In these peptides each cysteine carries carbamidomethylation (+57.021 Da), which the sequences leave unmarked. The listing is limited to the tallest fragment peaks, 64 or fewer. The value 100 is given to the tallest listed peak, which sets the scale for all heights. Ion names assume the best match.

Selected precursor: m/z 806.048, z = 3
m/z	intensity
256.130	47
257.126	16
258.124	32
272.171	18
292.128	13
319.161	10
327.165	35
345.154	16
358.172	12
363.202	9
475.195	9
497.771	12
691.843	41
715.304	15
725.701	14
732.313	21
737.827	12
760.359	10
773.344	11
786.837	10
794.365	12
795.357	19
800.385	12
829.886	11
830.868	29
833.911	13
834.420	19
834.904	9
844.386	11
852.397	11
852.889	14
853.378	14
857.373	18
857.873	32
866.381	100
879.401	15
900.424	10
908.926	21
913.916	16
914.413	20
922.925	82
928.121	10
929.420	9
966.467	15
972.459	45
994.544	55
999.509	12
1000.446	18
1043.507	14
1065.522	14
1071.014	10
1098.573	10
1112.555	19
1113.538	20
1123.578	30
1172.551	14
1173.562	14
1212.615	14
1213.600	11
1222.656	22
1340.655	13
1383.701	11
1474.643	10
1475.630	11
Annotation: [(258.124, "b2 +WA"), (345.154, "b3 +S"), (732.313, "b6 +CNI"), (830.868, "b15^2"), (866.381, "b16^2 +A"), (922.925, "b17^2 +L"), (972.459, "b18^2 +V"), (256.130, "y3-H2O"), (327.165, "y4-H2O"), (833.911, "y17-H2O^2"), (1071.014, "y21-H2O^2"), (715.304, "b12-H2O^2"), (786.837, "b14-NH3^2"), (857.373, "b16-H2O^2"), (857.873, "b16-NH3^2"), (913.916, "b17-H2O^2"), (914.413, "b17-NH3^2"), (257.126, "internal-QAG"), (358.172, "internal-QAGT"), (475.195, "internal-SCNI"), (834.420, "y17-H2O^2 iso1")]
Proposed peptide: WASCNIFSTQDHAAAALVQAGTP (confidence 90%)
Share of listed intensity explained: 48% | Bond coverage: 7 of 22 | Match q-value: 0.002 | Protein's organism: Myxococcus xanthus | Specificity: one end was not made by the enzyme | Stretches of unproven order: W1-A2, C4-I6, F7-A15, Q19-P23

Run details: Sample organism: Myxococcus xanthus DK 1622. Recorded for this sample: strain: DK1622 background; material: cells. Protease for the digest: trypsin. The instrument was Orbitrap Exploris 480, and the fragmentation method was HCD.